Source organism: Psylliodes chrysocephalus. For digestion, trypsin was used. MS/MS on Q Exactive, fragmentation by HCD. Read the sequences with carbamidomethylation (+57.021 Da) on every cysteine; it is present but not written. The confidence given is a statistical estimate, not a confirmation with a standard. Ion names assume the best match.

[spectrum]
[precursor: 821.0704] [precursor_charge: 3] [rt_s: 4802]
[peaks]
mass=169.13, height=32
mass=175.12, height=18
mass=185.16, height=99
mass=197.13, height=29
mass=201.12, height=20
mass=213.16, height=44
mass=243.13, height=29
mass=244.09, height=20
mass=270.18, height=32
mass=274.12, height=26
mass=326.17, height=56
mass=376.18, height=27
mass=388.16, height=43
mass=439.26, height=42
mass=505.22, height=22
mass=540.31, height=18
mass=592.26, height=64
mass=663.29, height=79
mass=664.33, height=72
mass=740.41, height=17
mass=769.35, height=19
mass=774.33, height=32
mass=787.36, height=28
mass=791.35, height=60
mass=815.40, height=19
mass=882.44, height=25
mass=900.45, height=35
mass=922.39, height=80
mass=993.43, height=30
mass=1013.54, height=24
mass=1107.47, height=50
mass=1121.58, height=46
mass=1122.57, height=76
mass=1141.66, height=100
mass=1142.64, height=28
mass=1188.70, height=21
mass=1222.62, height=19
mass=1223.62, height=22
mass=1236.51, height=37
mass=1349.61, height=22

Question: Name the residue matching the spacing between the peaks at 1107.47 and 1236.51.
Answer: The gap amounts to 129.04; the matching residue is glutamate (E) at residue mass 129.04.

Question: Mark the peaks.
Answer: {"y3": 376.18, "y4": 505.22, "y5": 592.26, "y6": 663.29, "y7": 791.35, "y8": 922.39, "y9": 993.43, "y10": 1107.47, "y11": 1236.51, "y12": 1349.61, "b2": 213.16, "y7-NH3": 774.33, "a2": 185.16, "internal-VP-CO": 169.13, "internal-VP": 197.13, "internal-SL": 201.12, "internal-EI": 243.13, "internal-EN": 244.09, "internal-PVE": 326.17, "internal-PVEI": 439.26, "internal-PVEIT": 540.31}

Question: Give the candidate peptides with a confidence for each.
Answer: IVPVEITCSLLENAMQASENDK 0.99

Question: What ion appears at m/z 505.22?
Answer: The peak at m/z 505.22 is the ion y4, which here means the last 4 residues (ENDK), charge 1+.

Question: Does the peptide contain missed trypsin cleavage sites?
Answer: There are none.